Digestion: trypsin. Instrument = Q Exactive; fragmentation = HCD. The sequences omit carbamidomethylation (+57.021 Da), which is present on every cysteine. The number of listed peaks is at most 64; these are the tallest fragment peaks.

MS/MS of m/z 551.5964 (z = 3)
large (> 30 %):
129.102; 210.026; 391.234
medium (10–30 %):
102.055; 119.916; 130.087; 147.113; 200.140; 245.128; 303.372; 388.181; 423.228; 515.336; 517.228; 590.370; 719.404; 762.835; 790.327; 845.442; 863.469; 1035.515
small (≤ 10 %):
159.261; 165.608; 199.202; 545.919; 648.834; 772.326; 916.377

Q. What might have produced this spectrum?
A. KGSDETGDGSEAKPFK
Match confidence: very high

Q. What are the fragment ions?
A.
* 102.055 = immonium E
* 129.102 = y(1)-H2O
* 130.087 = y(1)-NH3
* 147.113 = y(1)
* 200.140 = internal AK
* 245.128 = internal PF
* 388.181 = b(4)
* 391.234 = y(3)
* 423.228 = y(8)-H2O(2+)
* 517.228 = b(5)
* 545.919 = precursor-NH3(3+)
* 590.370 = y(5)
* 719.404 = y(6)
* 762.835 = y(15)(2+)
* 772.326 = b(8)-H2O
* 790.327 = b(8)
* 845.442 = y(8)-H2O
* 863.469 = y(8)
* 916.377 = b(10)-H2O
* 1035.515 = y(10)